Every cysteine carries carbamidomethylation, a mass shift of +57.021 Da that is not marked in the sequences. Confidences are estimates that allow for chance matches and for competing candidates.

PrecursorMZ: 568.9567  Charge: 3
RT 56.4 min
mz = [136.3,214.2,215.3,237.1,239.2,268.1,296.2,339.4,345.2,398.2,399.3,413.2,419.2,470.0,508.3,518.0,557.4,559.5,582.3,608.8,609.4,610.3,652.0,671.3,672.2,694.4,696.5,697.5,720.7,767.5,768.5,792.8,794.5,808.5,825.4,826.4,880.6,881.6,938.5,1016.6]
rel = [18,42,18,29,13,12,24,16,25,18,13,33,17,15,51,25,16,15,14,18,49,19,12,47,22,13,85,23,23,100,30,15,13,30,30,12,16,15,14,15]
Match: VNVDENPGIASTYGIR
P(correct): 99%
Mods: none | Calculated monoisotopic mass: 1703.8479 Da | Mass error: +0.2 ppm | Intensity explained: 67% | Cleavages seen: 9 of 15 | Protein: Thioredoxin (trxA, A0A1S1P312) | Order taken from the database: V1-N2, V3-E5, P7-G8, G14-R16
Peak labels: 345.2 [y3+] | 508.3 [y4+] | 609.4 [y5+] | 696.5 [y6+] | 767.5 [y7+] | 880.6 [y8+] | 518.0 [y10++] | 214.2 [b2+] | 557.4 [b5+] | 671.3 [b6+] | 825.4 [b8+] | 413.2 [b8++] | 938.5 [b9+] | 470.0 [b9++] | 1016.6 [y10-H2O+] | 794.5 [y15-H2O++] | 296.2 [b3-NH3+] | 610.3 [y5+ isotope] | 672.2 [b6+ isotope] | 697.5 [y6+ isotope] | 826.4 [b8+ isotope]

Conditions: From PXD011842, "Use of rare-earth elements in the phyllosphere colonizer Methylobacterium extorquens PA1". Biological source: Methylorubrum extorquens PA1. Experimental condition: strain: PA1; material: bacterial cells; setting: in planta (Arabidopsis thaliana phyllosphere). enzyme=trypsin. Fragmentation was carried out by HCD, with Orbitrap Fusion as the instrument. Low-resolution MS/MS; allow 0.5 m/z on fragment masses.